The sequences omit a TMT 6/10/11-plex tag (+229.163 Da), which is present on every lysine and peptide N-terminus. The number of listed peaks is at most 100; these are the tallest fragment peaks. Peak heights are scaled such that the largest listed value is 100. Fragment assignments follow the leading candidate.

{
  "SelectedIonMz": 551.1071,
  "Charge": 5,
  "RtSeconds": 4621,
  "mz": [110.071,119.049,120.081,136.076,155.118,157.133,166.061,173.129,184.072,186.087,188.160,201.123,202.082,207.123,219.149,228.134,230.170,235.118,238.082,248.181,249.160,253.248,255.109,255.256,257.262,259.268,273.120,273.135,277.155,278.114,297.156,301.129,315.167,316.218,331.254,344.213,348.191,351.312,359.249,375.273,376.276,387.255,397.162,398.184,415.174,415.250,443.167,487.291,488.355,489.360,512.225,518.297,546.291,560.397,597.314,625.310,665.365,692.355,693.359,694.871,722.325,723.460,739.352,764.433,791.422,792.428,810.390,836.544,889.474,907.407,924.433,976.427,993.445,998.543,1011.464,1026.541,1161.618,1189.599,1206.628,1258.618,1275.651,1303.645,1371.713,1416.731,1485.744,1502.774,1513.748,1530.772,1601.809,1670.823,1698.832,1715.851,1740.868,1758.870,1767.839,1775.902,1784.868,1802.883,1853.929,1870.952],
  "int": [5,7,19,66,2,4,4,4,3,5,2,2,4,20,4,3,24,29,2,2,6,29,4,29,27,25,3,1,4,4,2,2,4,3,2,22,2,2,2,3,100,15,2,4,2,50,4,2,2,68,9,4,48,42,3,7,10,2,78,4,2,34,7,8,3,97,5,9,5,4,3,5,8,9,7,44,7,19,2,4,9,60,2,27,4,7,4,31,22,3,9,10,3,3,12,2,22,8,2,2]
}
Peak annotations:
  376.276 y1 +K
  489.360 y2 +L
  560.397 y3 +A
  723.460 y4 +Y
  836.544 y5 +I
  344.213 b1 +N
  415.250 b2 +A
  546.291 b3 +M
  693.359 b4 +F
  792.428 b5 +V
  889.474 b6 +P
  1026.541 b7 +H
  1189.599 b8 +Y
  1303.645 b9 +N
  1416.731 b10 +L
  1530.772 b11 +N
  1601.809 b12 +A
  1715.851 b13 +N
  1802.883 b14 +S
  359.249 y1-NH3
  1513.748 b11-NH3
  1698.832 b13-NH3
  1784.868 b14-H2O
  316.218 a1
  387.255 a2
  518.297 a3
  665.365 a4
  764.433 a5
  998.543 a7
  1275.651 a9
  1502.774 a11
  173.129 SI-CO internal
  184.072 NS-H2O internal
  186.087 NA internal
  201.123 SI internal
  202.082 NS internal
  207.123 PH-CO internal
  228.134 NL internal
  235.118 PH internal
  249.160 IY-CO internal
  255.109 ANS-H2O internal
  273.120 ANS internal
  273.135 HY-CO internal
  277.155 IY internal
  278.114 YN internal
  297.156 NSI-H2O internal
  301.129 HY internal
  315.167 NSI internal
  348.191 IYA internal
  398.184 PHY internal
  415.174 HYN internal
  512.225 PHYN internal
  625.310 PHYNL internal
  739.352 PHYNLN internal
  110.071 imm(H)
  120.081 imm(F)
  136.076 imm(Y)
  230.170 cleaved tag
Sequence: NAMFVPHYNLNANSIIYALK
Probability correct: 99%
PTMs: only the fixed ones
Calculated monoisotopic mass: 2750.4984 Da
Mass error: +0.3 ppm
Intensity explained: 82%
Backbone bonds with an ion: 19 of 19
Observed mass: 2750.499 Da
Residues whose order the peaks leave open: none

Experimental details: This sample is of Lathyrus oleraceus subsp. oleraceus origin. Sample conditions: material: seed protein isolate. The enzyme used for digestion was trypsin. The peptides were measured on Q Exactive.